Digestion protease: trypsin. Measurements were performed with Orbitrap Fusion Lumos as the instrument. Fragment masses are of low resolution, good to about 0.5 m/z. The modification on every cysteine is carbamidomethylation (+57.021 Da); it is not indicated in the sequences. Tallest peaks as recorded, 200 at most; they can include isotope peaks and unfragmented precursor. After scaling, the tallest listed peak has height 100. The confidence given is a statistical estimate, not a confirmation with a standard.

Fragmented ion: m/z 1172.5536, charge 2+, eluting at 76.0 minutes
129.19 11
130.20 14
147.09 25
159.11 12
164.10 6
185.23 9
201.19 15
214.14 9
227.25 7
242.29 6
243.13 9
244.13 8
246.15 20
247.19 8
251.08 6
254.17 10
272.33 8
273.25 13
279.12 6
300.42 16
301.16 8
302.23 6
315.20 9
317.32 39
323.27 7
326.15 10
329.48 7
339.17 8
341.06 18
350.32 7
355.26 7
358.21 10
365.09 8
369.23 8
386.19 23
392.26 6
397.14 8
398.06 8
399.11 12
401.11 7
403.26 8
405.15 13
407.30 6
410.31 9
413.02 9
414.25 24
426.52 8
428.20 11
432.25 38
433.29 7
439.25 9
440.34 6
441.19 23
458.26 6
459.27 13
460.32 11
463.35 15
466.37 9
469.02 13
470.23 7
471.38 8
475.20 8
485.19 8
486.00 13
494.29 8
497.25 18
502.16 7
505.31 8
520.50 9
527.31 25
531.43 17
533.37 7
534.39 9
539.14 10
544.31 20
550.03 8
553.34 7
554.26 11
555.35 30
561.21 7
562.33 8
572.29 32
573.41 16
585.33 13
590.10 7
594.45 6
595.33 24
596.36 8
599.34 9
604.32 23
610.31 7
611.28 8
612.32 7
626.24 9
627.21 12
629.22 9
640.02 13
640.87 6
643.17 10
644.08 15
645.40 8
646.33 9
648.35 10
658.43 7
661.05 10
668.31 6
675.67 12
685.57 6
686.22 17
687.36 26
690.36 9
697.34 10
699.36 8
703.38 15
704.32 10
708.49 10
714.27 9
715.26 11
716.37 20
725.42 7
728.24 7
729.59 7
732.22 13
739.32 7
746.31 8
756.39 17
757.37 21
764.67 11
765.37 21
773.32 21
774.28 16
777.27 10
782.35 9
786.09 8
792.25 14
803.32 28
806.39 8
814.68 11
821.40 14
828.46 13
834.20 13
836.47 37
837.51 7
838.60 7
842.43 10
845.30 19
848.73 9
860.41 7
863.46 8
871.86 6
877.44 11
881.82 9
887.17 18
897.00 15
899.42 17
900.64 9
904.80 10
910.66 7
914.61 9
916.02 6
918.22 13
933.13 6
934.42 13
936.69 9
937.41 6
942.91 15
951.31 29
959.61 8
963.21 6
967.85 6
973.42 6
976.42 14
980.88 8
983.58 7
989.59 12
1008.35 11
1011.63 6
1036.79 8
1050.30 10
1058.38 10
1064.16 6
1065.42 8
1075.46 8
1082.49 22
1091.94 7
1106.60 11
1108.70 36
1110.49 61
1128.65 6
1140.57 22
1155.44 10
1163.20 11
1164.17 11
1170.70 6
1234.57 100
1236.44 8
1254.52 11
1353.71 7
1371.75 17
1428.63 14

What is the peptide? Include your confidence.
LSANWMAAAGHPGEDAGLYDAVK
Estimated confidence: secure, 99%

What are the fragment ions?
147.09 y1, 159.11 imm W, 201.19 b2, 246.15 y2, 254.17 b3-H2O, 317.32 y3, 358.21 a4, 369.23 b4-NH3, 386.19 b4, 414.25 y4-H2O, 432.25 y4, 433.29 y4 M+1, 544.31 a5, 554.26 b5-H2O, 572.29 b5, 573.41 b5 M+1, 595.33 y5, 596.36 y5 M+1, 686.22 b6-NH3 or y13(2+), 690.36 y6-H2O, 703.38 b6, 708.49 y6, 756.39 b7-H2O, 757.37 b7-NH3, 765.37 y7, 828.46 b8-NH3, 836.47 y8, 837.51 y8 M+1, 845.30 b8, 899.42 b9-NH3, 934.42 y9-NH3, 973.42 b10, 1110.49 b11, 1234.57 y12, 1353.71 y13-H2O, 1371.75 y13, 1428.63 y14